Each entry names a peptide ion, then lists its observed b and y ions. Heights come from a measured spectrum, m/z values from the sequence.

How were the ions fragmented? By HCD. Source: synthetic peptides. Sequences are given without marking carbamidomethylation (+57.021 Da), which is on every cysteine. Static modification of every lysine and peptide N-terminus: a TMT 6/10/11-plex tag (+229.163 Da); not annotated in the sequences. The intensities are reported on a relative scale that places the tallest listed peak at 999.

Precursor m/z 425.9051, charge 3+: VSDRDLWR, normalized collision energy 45
x=175.119 y=999 y1
x=474.282 y=350 y3
x=329.239 y=320 b1
x=401.716 y=310 b5++
x=361.198 y=300 y2
x=531.298 y=290 b3
x=416.271 y=180 b2
x=589.309 y=180 y4
x=344.203 y=60 b4++
x=373.209 y=60 y5++

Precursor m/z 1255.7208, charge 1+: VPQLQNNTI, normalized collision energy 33
x=329.239 y=999 b1
x=927.489 y=490 y8
x=554.350 y=370 b3
x=667.434 y=300 b4
x=795.493 y=220 b5
x=909.536 y=160 b6
x=1023.578 y=130 b7
x=1124.626 y=80 b8
x=426.291 y=50 b2
x=589.294 y=50 y5
x=702.378 y=50 y6
x=461.235 y=30 y4

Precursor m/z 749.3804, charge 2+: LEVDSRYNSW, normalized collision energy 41
x=812.369 y=999 y6
x=686.392 y=849 b4
x=472.297 y=519 b2
x=343.254 y=270 b1
x=571.365 y=230 b3
x=773.424 y=160 b5
x=205.097 y=130 y1
x=292.129 y=120 y2
x=1026.464 y=80 y8
x=465.266 y=70 b6++
x=927.396 y=40 y7
x=647.335 y=30 b9++
x=725.337 y=30 y5
x=603.819 y=20 b8++
x=546.798 y=10 b7++

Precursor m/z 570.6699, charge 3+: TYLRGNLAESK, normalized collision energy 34
x=463.308 y=999 y2
x=592.350 y=666 y3
x=663.387 y=666 y4
x=376.276 y=333 y1

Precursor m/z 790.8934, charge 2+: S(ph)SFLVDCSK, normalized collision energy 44
x=623.338 y=999 y3
x=376.276 y=799 y1
x=463.308 y=589 y2
x=738.365 y=539 y4
x=397.169 y=300 b1
x=837.434 y=260 y5
x=631.269 y=110 b3
x=950.518 y=100 y6
x=744.353 y=60 b4
x=1097.586 y=50 y7
x=484.201 y=40 b2
x=843.422 y=40 b5
x=1184.618 y=40 y8

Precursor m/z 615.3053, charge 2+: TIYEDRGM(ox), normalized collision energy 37
x=851.435 y=999 b5
x=736.408 y=709 b4
x=607.365 y=539 b3
x=444.302 y=519 b2
x=331.218 y=500 b1
x=504.272 y=390 b6++
x=532.782 y=160 b7++
x=223.075 y=130 y2
x=379.176 y=120 y3
x=166.053 y=100 y1
x=494.203 y=100 y4
x=786.309 y=60 y6
x=899.393 y=40 y7
x=1064.557 y=40 b7

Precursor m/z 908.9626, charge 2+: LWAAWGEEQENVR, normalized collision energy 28
x=343.254 y=999 b1
x=671.408 y=749 b4
x=600.371 y=583 b3
x=529.334 y=541 b2
x=960.438 y=541 y8
x=1474.671 y=500 y12
x=857.487 y=416 b5
x=1146.517 y=416 y9
x=1217.555 y=416 y10
x=1288.592 y=416 y11
x=175.119 y=291 y1
x=645.331 y=291 y5
x=388.230 y=250 y3
x=774.374 y=250 y6
x=1043.551 y=208 b7
x=1172.594 y=208 b8
x=914.509 y=125 b6
x=1429.695 y=125 b10
x=903.417 y=83 y7
x=1300.652 y=83 b9
x=274.187 y=42 y2
x=517.273 y=42 y4
x=1543.738 y=42 b11
x=1642.806 y=42 b12

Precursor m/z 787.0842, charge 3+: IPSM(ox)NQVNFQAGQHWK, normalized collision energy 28
x=343.254 y=999 b1
x=562.355 y=529 y2
x=376.276 y=390 y1
x=1008.999 y=360 y15++
x=350.211 y=340 y3++
x=699.414 y=330 y3
x=884.494 y=270 y5
x=442.751 y=250 y5++
x=478.269 y=220 y6++
x=788.417 y=220 b5
x=955.531 y=210 y6
x=615.833 y=150 y8++
x=672.854 y=150 y9++
x=899.449 y=130 b14++
x=674.374 y=120 b4
x=916.476 y=110 b6
x=1015.544 y=110 b7
x=542.298 y=80 y7++
x=1129.587 y=70 b8
x=722.388 y=60 y10++
x=827.473 y=60 y4
x=1083.590 y=60 y7
x=1344.701 y=60 y9
x=527.339 y=40 b3
x=786.418 y=40 y11++
x=843.439 y=40 y12++
x=992.488 y=40 b15++
x=414.240 y=30 y4++
x=960.473 y=30 y14++
x=1404.714 y=30 b10
x=1276.656 y=20 b9
x=440.307 y=10 b2
x=1443.769 y=10 y10

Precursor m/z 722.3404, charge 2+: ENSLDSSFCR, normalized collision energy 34
x=656.282 y=999 y5
x=788.399 y=649 b5
x=175.119 y=340 y1
x=359.213 y=270 b1
x=560.288 y=140 b3
x=962.463 y=130 b7
x=473.256 y=120 b2
x=673.372 y=100 b4
x=1085.468 y=100 y9
x=771.309 y=70 y6
x=875.431 y=70 b6
x=335.150 y=60 y2
x=1109.531 y=60 b8
x=971.425 y=50 y8
x=569.250 y=40 y4
x=884.393 y=40 y7
x=1269.562 y=40 b9
x=482.218 y=30 y3

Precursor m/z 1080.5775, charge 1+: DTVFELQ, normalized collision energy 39
x=446.245 y=999 b2
x=345.197 y=649 b1
x=545.313 y=649 b3
x=692.382 y=390 b4
x=821.424 y=320 b5
x=147.076 y=60 y1
x=260.160 y=50 y2
x=934.508 y=30 b6

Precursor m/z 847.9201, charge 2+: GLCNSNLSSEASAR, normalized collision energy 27
x=404.225 y=999 y4
x=175.119 y=819 y1
x=400.276 y=609 b2
x=875.424 y=370 b6
x=287.192 y=330 b1
x=988.508 y=300 b7
x=1291.615 y=280 b10
x=560.306 y=260 b3
x=1295.564 y=260 y12
x=707.332 y=250 y7
x=674.349 y=220 b4
x=1135.534 y=210 y11
x=761.381 y=190 b5
x=1021.491 y=190 y10
x=620.300 y=160 y6
x=820.416 y=160 y8
x=333.188 y=150 y3
x=1075.540 y=130 b8
x=246.156 y=120 y2
x=934.459 y=120 y9
x=1362.652 y=100 b11
x=1449.684 y=100 b12
x=1520.721 y=100 b13
x=533.268 y=80 y5

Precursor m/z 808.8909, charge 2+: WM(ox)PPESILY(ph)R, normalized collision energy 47
x=416.250 y=999 b1
x=175.119 y=629 y1
x=731.349 y=340 y5
x=563.285 y=240 b2
x=957.444 y=180 y7
x=1054.497 y=170 y8
x=531.233 y=150 y3
x=418.149 y=140 y2
x=644.317 y=130 y4
x=860.391 y=90 y6

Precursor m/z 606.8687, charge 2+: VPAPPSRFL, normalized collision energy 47
x=329.239 y=999 b1
x=497.328 y=889 b3
x=884.499 y=559 y8
x=716.409 y=400 y6
x=619.356 y=270 y5
x=426.291 y=140 b2
x=279.170 y=120 y2
x=787.446 y=90 y7
x=435.271 y=70 y3
x=358.708 y=60 y6++
x=522.303 y=50 y4
x=467.787 y=30 b7++
x=132.102 y=20 y1
x=310.182 y=20 y5++
x=778.466 y=10 b6

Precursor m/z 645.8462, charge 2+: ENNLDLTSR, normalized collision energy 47
x=175.119 y=999 y1
x=476.283 y=949 y4
x=587.299 y=639 b3
x=815.410 y=629 b5
x=359.213 y=430 b1
x=473.256 y=350 b2
x=262.151 y=250 y2
x=363.199 y=150 y3
x=700.383 y=110 b4
x=591.310 y=80 y5
x=932.480 y=60 y8
x=704.394 y=40 y6
x=818.437 y=30 y7
x=928.494 y=30 b6